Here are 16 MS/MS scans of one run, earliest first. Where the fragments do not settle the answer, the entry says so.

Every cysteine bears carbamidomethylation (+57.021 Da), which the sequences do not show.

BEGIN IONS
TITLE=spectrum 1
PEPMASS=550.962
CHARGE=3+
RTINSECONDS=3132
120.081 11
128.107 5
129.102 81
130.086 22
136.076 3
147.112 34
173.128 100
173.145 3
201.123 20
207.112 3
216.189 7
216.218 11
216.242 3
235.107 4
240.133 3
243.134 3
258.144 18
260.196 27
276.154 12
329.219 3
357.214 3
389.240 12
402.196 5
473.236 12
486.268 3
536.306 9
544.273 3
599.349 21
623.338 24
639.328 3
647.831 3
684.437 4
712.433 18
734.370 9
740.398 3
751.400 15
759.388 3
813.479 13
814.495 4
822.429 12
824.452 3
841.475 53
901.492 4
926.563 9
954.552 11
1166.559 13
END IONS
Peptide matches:
1. TVGVKN(deam)GTAAQSFLEK | high
Molecular formula: C72H119N19O25 | Theoretical neutral mass: 1649.8625 Da | Observed mass: 1649.864 Da
Explained peaks: 147.112 = y1 | 276.154 = y2 | 389.240 = y3 | 536.306 = y4 | 623.338 = y5 | 751.400 = y6 | 822.429 = y7 | 1166.559 = y11 | 647.831 = y12++ | 201.123 = b2 | 258.144 = b3 | 357.214 = b4 | 129.102 = y1-H2O | 130.086 = y1-NH3 | 734.370 = y6-NH3 | 639.328 = y12-NH3++ | 240.133 = b3-H2O | 740.398 = b8-H2O | 173.128 = a2 | 329.219 = a4 | 207.112 = internal SF-CO | 235.107 = internal SF | 243.134 = internal LE | 402.196 = internal KN(deam)GT | 120.081 = imm(F)

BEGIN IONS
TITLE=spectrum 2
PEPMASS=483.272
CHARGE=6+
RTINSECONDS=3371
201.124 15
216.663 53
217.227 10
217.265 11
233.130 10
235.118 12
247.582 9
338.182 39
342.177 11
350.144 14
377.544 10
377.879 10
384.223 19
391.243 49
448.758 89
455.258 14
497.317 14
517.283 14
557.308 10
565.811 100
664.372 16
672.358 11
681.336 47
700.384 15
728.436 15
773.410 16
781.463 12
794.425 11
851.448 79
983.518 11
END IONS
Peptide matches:
1. ALAAAGLEVTSIRDVTPVPHN(deam)GARPPKR | high
Molecular formula: C126H212N40O38 | Theoretical neutral mass: 2893.5886 Da | Observed mass: 2893.588 Da
Explained peaks: 497.317 = y4 | 391.243 = y7++ | 448.758 = y8++ | 517.283 = y9++ | 565.811 = y10++ | 377.544 = y10+++ | 700.384 = y19+++ | 455.258 = b6 | 201.124 = internal VT | 235.118 = internal PH | 350.144 = internal PHN(deam) | 377.879 = y10+++ isotope

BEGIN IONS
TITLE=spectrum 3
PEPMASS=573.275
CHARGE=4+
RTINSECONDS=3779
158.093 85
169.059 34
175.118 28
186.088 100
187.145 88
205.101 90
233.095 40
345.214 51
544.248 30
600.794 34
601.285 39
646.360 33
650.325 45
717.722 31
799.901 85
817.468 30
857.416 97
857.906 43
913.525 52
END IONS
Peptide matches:
1. NAIYDN(deam)GNKVLSYYGNDGRR | high
Molecular formula: C98H148N30O34 | Theoretical neutral mass: 2289.0774 Da | Observed mass: 2289.071 Da
Explained peaks: 175.118 = y1 | 544.248 = y9++ | 600.794 = y10++ | 650.325 = y11++ | 799.901 = y14++ | 857.416 = y15++ | 186.088 = b2 | 169.059 = b2-NH3 | 158.093 = a2

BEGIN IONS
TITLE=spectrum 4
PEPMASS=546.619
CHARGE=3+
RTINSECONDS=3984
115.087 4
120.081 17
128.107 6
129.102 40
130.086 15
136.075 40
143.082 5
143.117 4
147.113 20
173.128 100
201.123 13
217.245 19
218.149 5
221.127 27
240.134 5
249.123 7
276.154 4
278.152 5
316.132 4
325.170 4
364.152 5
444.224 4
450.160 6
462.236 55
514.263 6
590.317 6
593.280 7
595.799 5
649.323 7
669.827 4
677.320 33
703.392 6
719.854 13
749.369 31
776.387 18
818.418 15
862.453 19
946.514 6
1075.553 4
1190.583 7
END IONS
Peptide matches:
1. KVN(deam)GNYVIGVMPSMK | moderate
2. KVNGN(deam)YVIGVMPSMK | very low
Localization is not certain.
Observed mass: 1636.835 Da
Explained peaks (best match): 147.113 = y1 | 278.152 = y2 | 462.236 = y4 | 593.280 = y5 | 749.369 = y7 | 862.453 = y8 | 514.263 = b5 | 677.320 = b6 | 776.387 = b7 | 946.514 = b9 | 129.102 = y1-H2O | 130.086 = y1-NH3 | 444.224 = y4-H2O | 249.123 = b5-NH3++ | 316.132 = internal MPS | 450.160 = internal N(deam)GNY | 136.075 = imm(Y)

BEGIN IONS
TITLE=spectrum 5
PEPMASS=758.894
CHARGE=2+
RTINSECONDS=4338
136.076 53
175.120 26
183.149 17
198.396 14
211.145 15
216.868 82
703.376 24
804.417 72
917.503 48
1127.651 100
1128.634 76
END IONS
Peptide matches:
1. SGMNPLITNSLVN(deam)R | low
2. SGMNPLITN(deam)SLVNR | very low
Localization is not certain.
Observed mass: 1515.773 Da
Explained peaks (best match): 175.120 = y1 | 703.376 = y6 | 804.417 = y7 | 917.503 = y8 | 1127.651 = y10 | 183.149 = internal PL-CO | 211.145 = internal PL

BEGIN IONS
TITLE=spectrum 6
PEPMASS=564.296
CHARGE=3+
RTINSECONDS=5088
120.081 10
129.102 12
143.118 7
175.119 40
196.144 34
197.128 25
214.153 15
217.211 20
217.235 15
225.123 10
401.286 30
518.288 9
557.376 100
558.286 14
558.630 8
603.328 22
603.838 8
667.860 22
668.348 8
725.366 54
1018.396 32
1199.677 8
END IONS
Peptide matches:
1. QLDEGIAGDNVGVLLR and a sodium ion in place of a proton (+21.982 Da), position not fixed by the fragments | low
Observed mass: 1689.866 Da
Explained peaks: 175.119 = y1 | 401.286 = y3 | 557.376 = y5 | 518.288 = y10++ | 603.328 = y12++ | 667.860 = y13++ | 725.366 = y14++ | 225.123 = b2-NH3 | 1018.396 = b10-NH3 | 214.153 = a2 | 558.286 = precursor-H2O+++

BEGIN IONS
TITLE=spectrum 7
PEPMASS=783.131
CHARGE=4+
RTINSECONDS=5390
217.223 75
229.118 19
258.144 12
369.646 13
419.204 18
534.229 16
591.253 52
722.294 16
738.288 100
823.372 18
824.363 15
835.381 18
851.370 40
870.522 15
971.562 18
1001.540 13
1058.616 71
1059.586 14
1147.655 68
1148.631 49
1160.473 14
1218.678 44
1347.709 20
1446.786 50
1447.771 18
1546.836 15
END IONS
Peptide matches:
1. RFDN(deam)GM(ox)ICATENSAVVEAPIYKEWLAK | high
Molecular formula: C138H213N35O44S2 | Theoretical neutral mass: 3128.4947 Da | Observed mass: 3128.495 Da
Explained peaks: 1147.655 = y9 | 1218.678 = y10 | 1347.709 = y11 | 1446.786 = y12 | 419.204 = b3 | 534.229 = b4 | 591.253 = b5 | 738.288 = b6 | 369.646 = b6++ | 851.370 = b7 | 823.372 = a7 | 229.118 = internal VE | 258.144 = internal KE

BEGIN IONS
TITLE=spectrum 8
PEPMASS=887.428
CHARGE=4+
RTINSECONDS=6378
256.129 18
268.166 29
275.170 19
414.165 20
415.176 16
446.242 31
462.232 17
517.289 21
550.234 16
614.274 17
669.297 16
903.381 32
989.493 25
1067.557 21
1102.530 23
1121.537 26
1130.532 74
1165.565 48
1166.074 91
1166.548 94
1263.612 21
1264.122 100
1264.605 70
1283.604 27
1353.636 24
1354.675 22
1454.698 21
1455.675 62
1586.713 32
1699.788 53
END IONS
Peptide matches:
1. TATYSYYAVPVAGSSDTLLMTAYMTN(deam)RNEVAGK | low
2. TATYSYYAVPVAGSSDTLLMTAYMTNRN(deam)EVAGK | low
Localization is not certain.
Observed mass: 3545.683 Da
Explained peaks (best match): 275.170 = y3 | 989.493 = y9 | 1283.604 = y11 | 1455.675 = y13 | 1586.713 = y14 | 1699.788 = y15 | 1130.532 = y21++ | 1166.074 = y22++ | 1264.122 = y24++ | 1102.530 = y10-H2O | 1121.537 = y21-H2O++ | 256.129 = b3-H2O | 669.297 = b6-H2O | 903.381 = b8-H2O | 268.166 = internal AVP | 414.165 = internal YSY

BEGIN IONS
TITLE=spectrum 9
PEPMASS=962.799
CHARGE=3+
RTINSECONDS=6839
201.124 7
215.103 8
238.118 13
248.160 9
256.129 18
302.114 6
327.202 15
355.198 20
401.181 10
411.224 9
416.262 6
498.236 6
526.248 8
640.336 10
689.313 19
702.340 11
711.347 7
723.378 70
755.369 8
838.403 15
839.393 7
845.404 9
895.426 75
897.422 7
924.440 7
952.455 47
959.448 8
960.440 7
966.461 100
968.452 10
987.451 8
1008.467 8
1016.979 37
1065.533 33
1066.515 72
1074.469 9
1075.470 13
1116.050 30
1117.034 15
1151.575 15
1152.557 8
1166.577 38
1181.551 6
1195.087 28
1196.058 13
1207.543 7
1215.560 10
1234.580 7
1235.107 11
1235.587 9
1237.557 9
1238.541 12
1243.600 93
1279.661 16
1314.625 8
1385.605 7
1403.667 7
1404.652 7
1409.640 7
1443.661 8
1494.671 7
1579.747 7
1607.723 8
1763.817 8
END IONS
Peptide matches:
1. DYLRISM(ox)GTQEEMEEVVKAIEEIR selected as M+2 | very low
2. GQVGGEINVEMDAAPGVDLSRILNEM(ox)R | very low
The fragments do not clearly separate these candidates.
Observed mass: 2885.375 Da (M+2 peak)
Explained peaks (best match): 723.378 = y12++ | 895.426 = b7 | 952.455 = b8 | 1181.551 = b10 | 1234.580 = b21++

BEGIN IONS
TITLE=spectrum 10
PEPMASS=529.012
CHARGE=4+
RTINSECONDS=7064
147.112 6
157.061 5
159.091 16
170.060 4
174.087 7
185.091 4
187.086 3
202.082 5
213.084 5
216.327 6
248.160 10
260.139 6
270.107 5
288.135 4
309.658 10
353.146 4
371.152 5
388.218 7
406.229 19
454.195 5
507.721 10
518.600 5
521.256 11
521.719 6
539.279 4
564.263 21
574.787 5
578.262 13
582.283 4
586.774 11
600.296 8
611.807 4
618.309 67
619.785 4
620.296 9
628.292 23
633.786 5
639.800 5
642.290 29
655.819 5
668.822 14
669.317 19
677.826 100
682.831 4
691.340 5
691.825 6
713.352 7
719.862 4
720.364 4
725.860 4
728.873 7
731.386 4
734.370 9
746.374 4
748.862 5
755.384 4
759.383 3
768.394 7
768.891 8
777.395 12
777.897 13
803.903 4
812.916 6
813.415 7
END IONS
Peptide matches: unidentified
Observed mass: 2112.019 Da

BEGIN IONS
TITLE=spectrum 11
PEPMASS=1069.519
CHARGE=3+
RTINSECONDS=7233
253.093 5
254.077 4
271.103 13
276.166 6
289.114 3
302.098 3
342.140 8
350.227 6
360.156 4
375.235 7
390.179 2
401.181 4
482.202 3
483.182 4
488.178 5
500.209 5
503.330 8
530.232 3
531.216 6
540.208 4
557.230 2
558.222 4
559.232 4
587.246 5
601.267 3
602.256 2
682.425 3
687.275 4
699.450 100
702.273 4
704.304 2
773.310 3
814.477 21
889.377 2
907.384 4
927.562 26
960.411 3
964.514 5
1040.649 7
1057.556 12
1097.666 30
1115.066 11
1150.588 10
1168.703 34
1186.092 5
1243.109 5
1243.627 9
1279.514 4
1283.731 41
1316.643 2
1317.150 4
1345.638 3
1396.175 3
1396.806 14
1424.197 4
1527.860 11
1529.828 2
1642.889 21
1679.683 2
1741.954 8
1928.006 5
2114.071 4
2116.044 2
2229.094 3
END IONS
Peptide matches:
1. NSSAGTGFNAAN(deam)GEWVDMIDAGIIDPVKVTR | very high
Molecular formula: C138H216N38O48S | Theoretical neutral mass: 3205.5350 Da | Observed mass: 3205.535 Da
Explained peaks: 276.166 = y2 | 375.235 = y3 | 503.330 = y4 | 699.450 = y6 | 350.227 = y6++ | 814.477 = y7 | 927.562 = y8 | 1040.649 = y9 | 1097.666 = y10 | 1168.703 = y11 | 1283.731 = y12 | 1396.806 = y13 | 1527.860 = y14 | 1642.889 = y15 | 1741.954 = y16 | 1928.006 = y17 | 964.514 = y17++ | 2114.071 = y19 | 1057.556 = y19++ | 2229.094 = y20 | 1115.066 = y20++ | 1150.588 = y21++ | 1186.092 = y22++ | 1243.109 = y23++ | 1316.643 = y24++ | 1424.197 = y27++ | 289.114 = b3 | 360.156 = b4 | 907.384 = b10 | 1279.514 = b14 | 1679.683 = b17 | 682.425 = y6-NH3 | 271.103 = b3-H2O | 342.140 = b4-H2O | 500.209 = b6-H2O | 557.230 = b7-H2O | 558.222 = b7-NH3 | 704.304 = b8-H2O | 889.377 = b10-H2O | 960.411 = b11-H2O | 302.098 = internal N(deam)GE | 390.179 = internal GFNA | 401.181 = internal WVD | 488.178 = internal N(deam)GEW | 1317.150 = y24++ isotope

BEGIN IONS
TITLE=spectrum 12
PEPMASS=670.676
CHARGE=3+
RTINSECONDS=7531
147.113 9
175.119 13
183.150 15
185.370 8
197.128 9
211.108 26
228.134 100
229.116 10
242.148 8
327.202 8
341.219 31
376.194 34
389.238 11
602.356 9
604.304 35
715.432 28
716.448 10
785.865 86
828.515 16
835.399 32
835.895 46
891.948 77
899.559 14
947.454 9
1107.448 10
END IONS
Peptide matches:
1. VQIVPLFETIEDLDNSR plus a sodium ion in place of a proton (+21.982 Da), site not determined | low
Observed mass: 2009.006 Da
Explained peaks: 175.119 = y1 | 376.194 = y3 | 604.304 = y5 | 785.865 = y13++ | 835.399 = y14++ | 891.948 = y15++ | 228.134 = b2 | 341.219 = b3 | 211.108 = b2-NH3 | 197.128 = internal VP | 229.116 = internal DL | 242.148 = internal QI | 835.895 = y14++ isotope

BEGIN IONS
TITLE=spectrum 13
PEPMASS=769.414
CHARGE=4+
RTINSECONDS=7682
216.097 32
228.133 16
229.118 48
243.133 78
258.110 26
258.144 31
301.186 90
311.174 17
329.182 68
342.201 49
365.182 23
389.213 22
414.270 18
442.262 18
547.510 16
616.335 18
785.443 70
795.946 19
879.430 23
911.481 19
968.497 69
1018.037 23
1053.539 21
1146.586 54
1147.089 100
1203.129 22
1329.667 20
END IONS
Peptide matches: unassigned
Observed mass: 3073.627 Da

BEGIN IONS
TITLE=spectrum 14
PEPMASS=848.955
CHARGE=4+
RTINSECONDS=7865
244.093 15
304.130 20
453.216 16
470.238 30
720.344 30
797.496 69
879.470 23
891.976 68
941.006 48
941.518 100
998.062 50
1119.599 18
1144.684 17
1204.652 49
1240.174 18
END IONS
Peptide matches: no peptide assigned
Observed mass: 3391.791 Da

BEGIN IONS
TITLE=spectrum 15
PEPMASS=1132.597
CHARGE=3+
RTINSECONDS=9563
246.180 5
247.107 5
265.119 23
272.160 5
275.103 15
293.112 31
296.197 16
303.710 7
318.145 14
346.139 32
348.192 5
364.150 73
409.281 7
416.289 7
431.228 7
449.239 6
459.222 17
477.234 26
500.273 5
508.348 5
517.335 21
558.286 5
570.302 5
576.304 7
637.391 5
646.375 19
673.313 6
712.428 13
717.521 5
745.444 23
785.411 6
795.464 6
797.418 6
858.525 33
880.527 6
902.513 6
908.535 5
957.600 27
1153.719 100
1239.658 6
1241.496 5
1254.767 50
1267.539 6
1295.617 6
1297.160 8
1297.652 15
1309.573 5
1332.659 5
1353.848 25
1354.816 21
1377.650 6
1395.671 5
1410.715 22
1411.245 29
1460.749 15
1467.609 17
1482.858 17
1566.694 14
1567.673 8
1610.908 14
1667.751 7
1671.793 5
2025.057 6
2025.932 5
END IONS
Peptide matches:
1. EYALVNLDQLNVFEDGAEVTPVVLVETGIVK with a sodium ion in place of a proton (+21.982 Da); the site is not settled | high
Observed mass: 3394.769 Da
Explained peaks: 246.180 = y2 | 416.289 = y4 | 517.335 = y5 | 646.375 = y6 | 745.444 = y7 | 858.525 = y8 | 957.600 = y9 | 1153.719 = y11 | 1254.767 = y12 | 1353.848 = y13 | 1482.858 = y14 | 1610.908 = y16 | 1239.658 = y23++ | 1297.160 = y24++ | 1410.715 = y26++ | 293.112 = b2 | 364.150 = b3 | 477.234 = b4 | 576.304 = b5 | 275.103 = b2-H2O | 346.139 = b3-H2O | 459.222 = b4-H2O | 558.286 = b5-H2O | 673.313 = b6-NH3 | 785.411 = b7-H2O | 2025.932 = b18-NH3 | 265.119 = a2 | 449.239 = a4 | 272.160 = internal TGI | 296.197 = internal PVV | 348.192 = internal YAL | 409.281 = internal PVVL | 508.348 = internal PVVLV | 637.391 = internal PVVLVE | 1297.652 = y24++ isotope

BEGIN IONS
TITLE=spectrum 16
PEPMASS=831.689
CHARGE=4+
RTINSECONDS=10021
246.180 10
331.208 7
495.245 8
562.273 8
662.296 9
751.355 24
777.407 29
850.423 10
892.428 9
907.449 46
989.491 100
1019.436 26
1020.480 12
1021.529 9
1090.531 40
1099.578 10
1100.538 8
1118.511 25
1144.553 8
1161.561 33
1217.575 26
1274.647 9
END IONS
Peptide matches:
1. MLETNLLNLGILDTVKEGFAELGVNFEDVK selected as M+2 | low
Observed mass: 3322.727 Da (M+2 peak)
Explained peaks: 246.180 = y2 | 751.355 = y6 | 850.423 = y7 | 907.449 = y8 | 1099.578 = b10

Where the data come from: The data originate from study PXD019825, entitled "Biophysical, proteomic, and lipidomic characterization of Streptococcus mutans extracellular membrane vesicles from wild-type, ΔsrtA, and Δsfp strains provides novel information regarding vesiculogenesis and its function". Material from Streptococcus mutans serotype C was analysed. Streptococcus mutans wild type and deletion mutants of sortase A and the 4'-phosphopantetheinyl transferase Sfp were compared. These runs are the proteomes of cytoplasmic membrane preparations from each strain. The design tests how the gene deletions change the membrane proteome. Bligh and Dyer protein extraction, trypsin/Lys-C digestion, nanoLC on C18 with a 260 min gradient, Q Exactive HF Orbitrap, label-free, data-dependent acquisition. Sample conditions: material: cytoplasmic membrane; medium: Terleckyj defined medium; genotype: sfp deletion. enzyme=trypsin. Acquisition instrument: Q Exactive HF.